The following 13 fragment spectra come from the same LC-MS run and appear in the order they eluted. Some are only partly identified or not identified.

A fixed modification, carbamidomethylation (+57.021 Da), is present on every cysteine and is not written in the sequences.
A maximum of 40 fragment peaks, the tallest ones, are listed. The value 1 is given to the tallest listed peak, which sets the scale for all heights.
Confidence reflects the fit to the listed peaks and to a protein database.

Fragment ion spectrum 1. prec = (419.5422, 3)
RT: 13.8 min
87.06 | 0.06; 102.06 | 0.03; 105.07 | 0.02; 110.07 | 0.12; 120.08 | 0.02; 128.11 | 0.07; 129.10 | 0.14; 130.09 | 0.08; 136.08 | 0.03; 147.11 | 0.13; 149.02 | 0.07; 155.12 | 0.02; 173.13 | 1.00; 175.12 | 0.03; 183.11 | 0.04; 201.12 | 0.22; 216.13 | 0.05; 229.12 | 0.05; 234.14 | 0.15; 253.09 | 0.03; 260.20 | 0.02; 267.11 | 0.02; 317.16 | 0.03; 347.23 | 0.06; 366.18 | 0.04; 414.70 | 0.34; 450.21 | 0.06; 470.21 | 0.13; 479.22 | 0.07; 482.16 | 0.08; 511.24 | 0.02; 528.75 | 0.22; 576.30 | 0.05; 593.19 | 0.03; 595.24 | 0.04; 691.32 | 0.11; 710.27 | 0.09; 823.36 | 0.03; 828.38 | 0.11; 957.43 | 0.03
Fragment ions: nothing assigned
Possible peptides: unassigned

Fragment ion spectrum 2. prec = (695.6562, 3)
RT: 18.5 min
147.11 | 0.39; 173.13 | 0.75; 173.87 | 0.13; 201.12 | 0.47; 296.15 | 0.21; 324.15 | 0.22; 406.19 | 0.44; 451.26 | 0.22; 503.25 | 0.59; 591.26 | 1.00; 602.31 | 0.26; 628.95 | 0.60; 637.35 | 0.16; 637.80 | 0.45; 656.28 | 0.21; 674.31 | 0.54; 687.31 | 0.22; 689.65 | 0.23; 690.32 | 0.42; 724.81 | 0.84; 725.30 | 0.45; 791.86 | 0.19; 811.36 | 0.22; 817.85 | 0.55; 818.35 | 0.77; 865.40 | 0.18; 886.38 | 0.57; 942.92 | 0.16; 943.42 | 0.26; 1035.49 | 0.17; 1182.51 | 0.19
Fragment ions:
mz,ion
591.26,y16^3
724.81,y14^2
818.35,y15^2 M+1
173.13,a2
628.95,y17^3
503.25,y5
886.38,y16^2
817.85,y15^2
674.31,y7
201.12,b2
637.80,b11^2
406.19,y4
147.11,y1
943.42,y17^2 M+1
689.65,prec-18^3
811.36,y8
451.26,b4
324.15,int HW
656.28,y13^2
296.15,int HW-28
1182.51,y12
791.86,b14^2
637.35,b5
942.92,y17^2
Possible peptides:
1) SLIHWHEGQAN(deam)HGNPSGDK (fairly confident, 85%)
2) SLIHWHEGQ(deam)ANHGNPSGDK (doubtful, 15%)
The peaks do not settle the modification site.

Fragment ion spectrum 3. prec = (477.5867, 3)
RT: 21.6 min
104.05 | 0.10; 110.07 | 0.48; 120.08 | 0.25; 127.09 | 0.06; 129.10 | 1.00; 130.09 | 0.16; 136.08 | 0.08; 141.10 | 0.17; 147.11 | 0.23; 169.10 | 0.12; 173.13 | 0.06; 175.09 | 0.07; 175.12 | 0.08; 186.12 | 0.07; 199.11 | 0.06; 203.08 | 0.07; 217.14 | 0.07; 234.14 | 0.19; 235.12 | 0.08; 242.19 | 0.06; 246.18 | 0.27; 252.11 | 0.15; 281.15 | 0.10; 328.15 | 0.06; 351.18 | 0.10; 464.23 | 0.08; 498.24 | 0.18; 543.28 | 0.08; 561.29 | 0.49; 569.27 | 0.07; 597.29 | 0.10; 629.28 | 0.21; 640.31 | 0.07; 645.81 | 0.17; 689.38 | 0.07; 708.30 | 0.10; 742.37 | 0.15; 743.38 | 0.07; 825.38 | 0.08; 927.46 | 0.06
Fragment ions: nothing assigned
Possible peptides: no reliable match

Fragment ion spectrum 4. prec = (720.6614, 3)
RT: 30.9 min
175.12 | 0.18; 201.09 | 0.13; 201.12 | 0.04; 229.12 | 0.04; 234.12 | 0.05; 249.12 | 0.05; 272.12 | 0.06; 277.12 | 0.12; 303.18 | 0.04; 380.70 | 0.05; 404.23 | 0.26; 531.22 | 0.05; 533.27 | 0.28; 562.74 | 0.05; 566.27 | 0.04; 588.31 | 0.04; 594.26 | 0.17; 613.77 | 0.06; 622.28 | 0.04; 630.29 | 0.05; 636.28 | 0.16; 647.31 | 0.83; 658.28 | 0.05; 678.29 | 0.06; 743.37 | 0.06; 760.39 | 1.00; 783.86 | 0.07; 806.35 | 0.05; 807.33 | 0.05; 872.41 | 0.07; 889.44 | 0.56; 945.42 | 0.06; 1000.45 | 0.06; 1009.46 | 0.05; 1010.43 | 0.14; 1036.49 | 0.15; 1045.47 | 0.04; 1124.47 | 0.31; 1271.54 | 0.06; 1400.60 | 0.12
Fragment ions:
mz,ion
760.39,y6
647.31,y5
889.44,y7
1124.47,b11
533.27,y4
404.23,y3
175.12,y1
1036.49,y8
277.12,int FE
872.41,y7-17
743.37,y6-17
1271.54,b12
380.70,y6^2
249.12,int FE-28
630.29,y5-17
303.18,y2
Possible peptides:
1) ASEGNYPNGFSFELNETQR (fairly confident, 90%)

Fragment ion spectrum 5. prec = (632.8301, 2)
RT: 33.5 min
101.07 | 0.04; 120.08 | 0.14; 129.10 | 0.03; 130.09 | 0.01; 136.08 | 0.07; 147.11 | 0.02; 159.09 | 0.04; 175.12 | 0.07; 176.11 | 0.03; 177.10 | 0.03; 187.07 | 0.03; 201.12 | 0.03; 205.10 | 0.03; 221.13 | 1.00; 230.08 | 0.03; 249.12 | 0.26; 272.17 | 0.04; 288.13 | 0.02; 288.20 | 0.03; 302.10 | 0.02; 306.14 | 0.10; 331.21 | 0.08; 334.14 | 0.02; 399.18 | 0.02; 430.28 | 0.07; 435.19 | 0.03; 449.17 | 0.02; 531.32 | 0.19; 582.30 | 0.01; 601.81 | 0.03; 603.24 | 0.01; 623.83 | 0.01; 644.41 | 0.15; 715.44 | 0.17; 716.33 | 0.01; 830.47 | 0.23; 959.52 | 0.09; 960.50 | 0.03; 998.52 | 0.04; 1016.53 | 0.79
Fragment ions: nothing assigned
Possible peptides: no peptide assigned

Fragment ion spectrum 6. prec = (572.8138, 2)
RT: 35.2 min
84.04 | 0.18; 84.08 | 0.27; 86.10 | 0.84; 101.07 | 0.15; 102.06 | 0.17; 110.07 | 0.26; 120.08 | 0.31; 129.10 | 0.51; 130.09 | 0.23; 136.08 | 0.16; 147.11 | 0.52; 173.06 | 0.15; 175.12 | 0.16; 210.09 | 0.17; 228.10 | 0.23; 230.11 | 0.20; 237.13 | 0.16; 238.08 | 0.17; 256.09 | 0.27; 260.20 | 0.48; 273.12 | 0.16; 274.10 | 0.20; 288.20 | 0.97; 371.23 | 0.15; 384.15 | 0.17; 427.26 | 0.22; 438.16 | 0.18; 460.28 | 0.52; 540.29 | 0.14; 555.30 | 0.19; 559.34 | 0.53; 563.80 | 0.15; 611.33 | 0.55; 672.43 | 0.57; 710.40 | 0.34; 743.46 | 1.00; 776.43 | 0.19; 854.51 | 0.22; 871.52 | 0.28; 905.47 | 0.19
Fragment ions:
mz,ion
743.46,y7
86.10,immonium L/I
672.43,y6
559.34,y5
460.28,y4
147.11,y1
129.10,y1-18
260.20,y2
871.52,y8
256.09,b3-18
84.08,immonium K-17
130.09,y1-17
427.26,y8-18^2
854.51,y8-17
230.11,int TQ
274.10,b3
84.04,immonium E-18
384.15,b4-18
102.06,immonium E
563.80,prec-18^2
371.23,y3-18
173.06,b2
101.07,immonium Q
Possible peptides:
1) N(deam)GTQALVAELK (confident, 98%)

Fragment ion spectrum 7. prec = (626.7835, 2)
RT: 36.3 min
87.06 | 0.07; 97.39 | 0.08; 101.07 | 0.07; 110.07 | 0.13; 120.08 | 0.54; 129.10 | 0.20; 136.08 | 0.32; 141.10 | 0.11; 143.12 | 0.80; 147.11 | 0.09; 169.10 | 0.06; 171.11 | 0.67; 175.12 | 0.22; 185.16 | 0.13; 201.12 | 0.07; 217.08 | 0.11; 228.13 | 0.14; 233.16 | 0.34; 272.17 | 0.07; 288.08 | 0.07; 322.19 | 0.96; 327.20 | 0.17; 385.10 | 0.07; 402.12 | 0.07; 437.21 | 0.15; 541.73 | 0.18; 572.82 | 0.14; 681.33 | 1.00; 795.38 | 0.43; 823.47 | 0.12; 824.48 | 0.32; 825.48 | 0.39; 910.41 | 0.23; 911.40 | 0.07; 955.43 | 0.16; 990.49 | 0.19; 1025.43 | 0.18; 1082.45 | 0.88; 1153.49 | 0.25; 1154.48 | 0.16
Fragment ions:
mz,ion
681.33,y5
322.19,y2
1082.45,y9
143.12,a2
171.11,b2
120.08,immonium F
795.38,y6
1153.49,y10
910.41,y7
175.12,y1
541.73,y9^2
1025.43,y8
437.21,y3
228.13,b3
402.12,int GN(deam)DN
288.08,int GN(deam)D
87.06,immonium N
Possible peptides:
1) VAGN(deam)DNPFDFR (confident, 98%)

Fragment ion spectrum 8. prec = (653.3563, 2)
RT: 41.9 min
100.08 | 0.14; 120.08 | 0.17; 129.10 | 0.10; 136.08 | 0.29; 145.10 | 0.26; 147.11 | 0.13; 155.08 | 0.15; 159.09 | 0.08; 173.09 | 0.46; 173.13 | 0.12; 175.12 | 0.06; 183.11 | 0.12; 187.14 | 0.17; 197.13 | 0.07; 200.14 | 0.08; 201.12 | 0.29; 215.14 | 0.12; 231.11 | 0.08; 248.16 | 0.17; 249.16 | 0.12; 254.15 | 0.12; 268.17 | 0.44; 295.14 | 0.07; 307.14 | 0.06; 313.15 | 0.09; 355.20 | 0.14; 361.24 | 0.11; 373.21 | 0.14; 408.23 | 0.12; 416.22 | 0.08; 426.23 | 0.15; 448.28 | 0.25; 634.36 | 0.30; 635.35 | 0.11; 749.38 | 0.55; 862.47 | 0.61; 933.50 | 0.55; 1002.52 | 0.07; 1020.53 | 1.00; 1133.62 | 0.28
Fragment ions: nothing assigned
Possible peptides: unassigned

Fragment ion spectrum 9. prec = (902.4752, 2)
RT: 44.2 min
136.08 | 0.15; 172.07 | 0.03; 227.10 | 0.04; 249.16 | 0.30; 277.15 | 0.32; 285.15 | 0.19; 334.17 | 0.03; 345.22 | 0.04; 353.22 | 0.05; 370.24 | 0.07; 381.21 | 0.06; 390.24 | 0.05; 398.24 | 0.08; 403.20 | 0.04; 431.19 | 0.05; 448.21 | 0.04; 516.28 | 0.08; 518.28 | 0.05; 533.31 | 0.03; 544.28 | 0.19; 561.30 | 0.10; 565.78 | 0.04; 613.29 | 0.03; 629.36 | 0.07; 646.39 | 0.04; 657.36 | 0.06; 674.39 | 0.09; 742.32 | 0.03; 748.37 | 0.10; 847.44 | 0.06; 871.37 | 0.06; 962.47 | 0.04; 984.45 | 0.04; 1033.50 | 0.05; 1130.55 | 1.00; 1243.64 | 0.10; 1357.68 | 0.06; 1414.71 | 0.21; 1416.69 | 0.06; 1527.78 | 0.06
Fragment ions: nothing assigned
Possible peptides: no confident match

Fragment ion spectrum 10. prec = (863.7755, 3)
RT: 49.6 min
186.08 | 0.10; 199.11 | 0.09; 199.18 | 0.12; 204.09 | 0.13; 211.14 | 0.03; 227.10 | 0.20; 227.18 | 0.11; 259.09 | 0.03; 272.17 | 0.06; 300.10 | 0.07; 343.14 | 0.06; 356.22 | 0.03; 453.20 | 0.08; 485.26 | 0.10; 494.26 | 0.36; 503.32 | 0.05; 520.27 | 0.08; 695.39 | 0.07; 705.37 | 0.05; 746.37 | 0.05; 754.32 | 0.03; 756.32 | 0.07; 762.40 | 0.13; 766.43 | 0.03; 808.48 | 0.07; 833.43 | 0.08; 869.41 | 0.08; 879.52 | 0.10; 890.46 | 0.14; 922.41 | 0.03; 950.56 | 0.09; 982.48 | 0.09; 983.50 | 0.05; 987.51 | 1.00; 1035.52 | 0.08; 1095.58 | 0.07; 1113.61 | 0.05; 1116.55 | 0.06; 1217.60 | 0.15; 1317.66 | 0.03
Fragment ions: nothing assigned
Possible peptides: unknown

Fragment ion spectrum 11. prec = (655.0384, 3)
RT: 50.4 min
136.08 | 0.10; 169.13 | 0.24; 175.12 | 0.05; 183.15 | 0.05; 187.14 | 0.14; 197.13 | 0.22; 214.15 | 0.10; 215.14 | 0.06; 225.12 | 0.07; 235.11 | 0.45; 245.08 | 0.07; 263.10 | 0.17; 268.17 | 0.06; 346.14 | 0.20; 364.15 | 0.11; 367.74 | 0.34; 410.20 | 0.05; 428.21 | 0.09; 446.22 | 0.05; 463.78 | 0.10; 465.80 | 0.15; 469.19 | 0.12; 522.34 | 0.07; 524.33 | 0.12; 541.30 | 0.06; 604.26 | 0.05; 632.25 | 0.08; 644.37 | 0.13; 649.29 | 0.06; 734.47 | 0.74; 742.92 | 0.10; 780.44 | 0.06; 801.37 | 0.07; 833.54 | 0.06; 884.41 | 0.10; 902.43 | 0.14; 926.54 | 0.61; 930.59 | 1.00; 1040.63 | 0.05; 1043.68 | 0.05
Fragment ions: nothing assigned
Possible peptides: not identified

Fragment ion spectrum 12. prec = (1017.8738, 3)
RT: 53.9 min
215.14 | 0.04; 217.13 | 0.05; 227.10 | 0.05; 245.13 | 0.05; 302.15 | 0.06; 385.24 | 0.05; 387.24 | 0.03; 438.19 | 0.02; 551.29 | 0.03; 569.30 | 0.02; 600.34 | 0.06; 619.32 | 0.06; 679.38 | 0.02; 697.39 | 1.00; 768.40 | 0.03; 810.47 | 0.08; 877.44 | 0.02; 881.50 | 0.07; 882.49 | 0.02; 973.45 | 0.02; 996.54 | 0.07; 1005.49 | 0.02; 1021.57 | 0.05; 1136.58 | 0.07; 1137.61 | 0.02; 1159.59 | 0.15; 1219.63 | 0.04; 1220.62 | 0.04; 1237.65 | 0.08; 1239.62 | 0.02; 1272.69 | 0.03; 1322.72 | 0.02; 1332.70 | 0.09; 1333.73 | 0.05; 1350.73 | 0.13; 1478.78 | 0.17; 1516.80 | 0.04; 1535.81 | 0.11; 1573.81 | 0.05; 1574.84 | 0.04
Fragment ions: nothing assigned
Possible peptides: no reliable match

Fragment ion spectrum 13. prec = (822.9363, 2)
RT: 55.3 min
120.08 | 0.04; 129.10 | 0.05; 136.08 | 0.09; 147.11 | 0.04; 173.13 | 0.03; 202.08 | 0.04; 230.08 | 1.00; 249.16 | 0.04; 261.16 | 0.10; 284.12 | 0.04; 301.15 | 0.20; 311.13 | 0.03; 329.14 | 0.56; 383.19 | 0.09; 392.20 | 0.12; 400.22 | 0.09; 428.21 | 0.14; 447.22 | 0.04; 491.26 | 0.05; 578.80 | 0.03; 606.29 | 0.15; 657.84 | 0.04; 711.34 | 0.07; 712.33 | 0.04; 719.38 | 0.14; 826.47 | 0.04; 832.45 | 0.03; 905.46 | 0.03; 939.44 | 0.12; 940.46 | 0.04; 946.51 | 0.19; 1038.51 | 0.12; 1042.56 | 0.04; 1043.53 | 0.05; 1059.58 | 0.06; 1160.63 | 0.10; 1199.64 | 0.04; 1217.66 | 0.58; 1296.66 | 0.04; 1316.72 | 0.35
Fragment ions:
mz,ion
230.08,b2
1217.66,y11
329.14,b3
1316.72,y12
301.15,a3
946.51,y8
606.29,y5
428.21,b4
719.38,y6
392.20,y3
1160.63,y10
261.16,y2
400.22,a4
1059.58,y9
491.26,y4
129.10,y1-18
1199.64,y11-18
147.11,y1
202.08,a2
1042.56,y9-17
311.13,b3-18
832.45,y7
Possible peptides:
1) NN(deam)VVGTLNLLDVMNK (tentative, 55%)
2) N(deam)NVVGTLNLLDVMNK (tentative, 45%)
The peaks do not settle the modification site.

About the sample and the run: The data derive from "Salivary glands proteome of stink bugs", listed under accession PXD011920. Experimental condition: material: salivary glands (mature females); extract: soluble protein, trypsin digest. Digestion enzyme: trypsin. What were the spectra measured on? Q Exactive Plus.